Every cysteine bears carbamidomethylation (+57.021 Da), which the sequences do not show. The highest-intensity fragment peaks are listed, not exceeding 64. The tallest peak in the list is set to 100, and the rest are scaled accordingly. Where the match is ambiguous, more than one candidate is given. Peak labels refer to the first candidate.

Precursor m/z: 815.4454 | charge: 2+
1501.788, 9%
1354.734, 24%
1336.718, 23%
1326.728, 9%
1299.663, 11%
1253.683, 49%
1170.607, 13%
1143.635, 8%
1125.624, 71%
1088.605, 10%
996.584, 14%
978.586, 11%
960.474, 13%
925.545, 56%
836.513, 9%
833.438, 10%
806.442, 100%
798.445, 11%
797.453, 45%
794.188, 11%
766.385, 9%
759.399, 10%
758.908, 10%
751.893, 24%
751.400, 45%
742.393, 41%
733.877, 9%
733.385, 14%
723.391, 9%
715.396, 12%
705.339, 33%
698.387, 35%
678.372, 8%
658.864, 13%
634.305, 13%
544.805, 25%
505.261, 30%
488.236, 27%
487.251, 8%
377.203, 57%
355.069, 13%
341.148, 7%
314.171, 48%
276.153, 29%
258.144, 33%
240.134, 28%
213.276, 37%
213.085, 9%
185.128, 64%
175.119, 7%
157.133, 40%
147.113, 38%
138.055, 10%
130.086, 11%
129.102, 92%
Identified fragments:
y1 +K: 147.113
y2 +E: 276.153
y3 +T: 377.203
y4 +Q: 505.261
y5 +E: 634.305
y6 +A: 705.339
y7 +K: 833.438
y9 +RV: 1088.605
y9(2+): 544.805
y11(2+) +ID: 658.864
y12(2+) +E: 723.391
y13(2+) +A: 758.908
b2 +LA: 185.128
b3 +E: 314.171
b6 +IDR: 698.387
b7 +V: 797.453
b8 +K: 925.545
b9 +A: 996.584
b10 +E: 1125.624
b11 +Q: 1253.683
b12 +T: 1354.734
b13(2+) +E: 742.393
y1-H2O: 129.102
y1-NH3: 130.086
y2-H2O: 258.144
y4-H2O: 487.251
y4-NH3: 488.236
b12-H2O: 1336.718
b13-H2O(2+): 733.385
b13-NH3(2+): 733.877
a2: 157.133
precursor-H2O(2+): 806.442
First choice: LAEIDRVKAEQTEK
Probability: 99%
Modifications: none
Calculated mass: 1628.8733 Da
Precursor mass error: +1.8 ppm
Bonds covered: 12 of 13
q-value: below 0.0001

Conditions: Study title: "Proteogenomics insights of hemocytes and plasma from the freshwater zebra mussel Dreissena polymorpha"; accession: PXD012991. Derived from Dreissena polymorpha. Proteins were proteolysed with trypsin. Analysis was carried out on Q Exactive.